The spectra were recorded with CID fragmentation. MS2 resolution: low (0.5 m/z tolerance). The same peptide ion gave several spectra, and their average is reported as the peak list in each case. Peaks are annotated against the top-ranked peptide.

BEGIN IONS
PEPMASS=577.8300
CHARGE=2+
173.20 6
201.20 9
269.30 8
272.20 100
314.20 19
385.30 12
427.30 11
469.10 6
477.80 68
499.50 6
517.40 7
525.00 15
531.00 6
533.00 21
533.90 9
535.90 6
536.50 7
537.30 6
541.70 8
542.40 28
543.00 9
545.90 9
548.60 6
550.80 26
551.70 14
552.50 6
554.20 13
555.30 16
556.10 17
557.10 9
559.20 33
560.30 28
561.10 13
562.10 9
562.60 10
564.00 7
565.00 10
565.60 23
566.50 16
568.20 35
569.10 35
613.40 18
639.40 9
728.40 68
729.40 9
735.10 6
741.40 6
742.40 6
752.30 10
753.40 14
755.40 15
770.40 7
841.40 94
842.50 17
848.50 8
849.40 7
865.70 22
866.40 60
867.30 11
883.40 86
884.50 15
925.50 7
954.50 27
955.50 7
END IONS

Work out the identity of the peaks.
272.20: y2, 385.30: y3, 499.50: y4, 613.40: y5, 728.40: y6, 841.40: y7, 954.50: y8, 477.80: y8^2, 201.20: b2, 314.20: b3, 427.30: b4, 542.40: b5, 770.40: b7, 883.40: b8, 639.40: b6-17, 753.40: b7-17, 173.20: a2, 729.40: y6+i, 842.50: y7+i, 884.50: b8+i, 955.50: y8+i

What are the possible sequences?
SLIIDNNIPR (prob. 0.99)

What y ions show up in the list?
y2, y3, y4, y5, y6, y7 and y8.

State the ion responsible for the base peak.
Identity of m/z 272.20: y2 - the last 2 residues (PR), charge 1+.

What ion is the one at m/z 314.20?
The ion b3 accounts for m/z 314.20: the first 3 residues (SLI), charge 1+.

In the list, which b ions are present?
b2, b3, b4, b5, b7 and b8.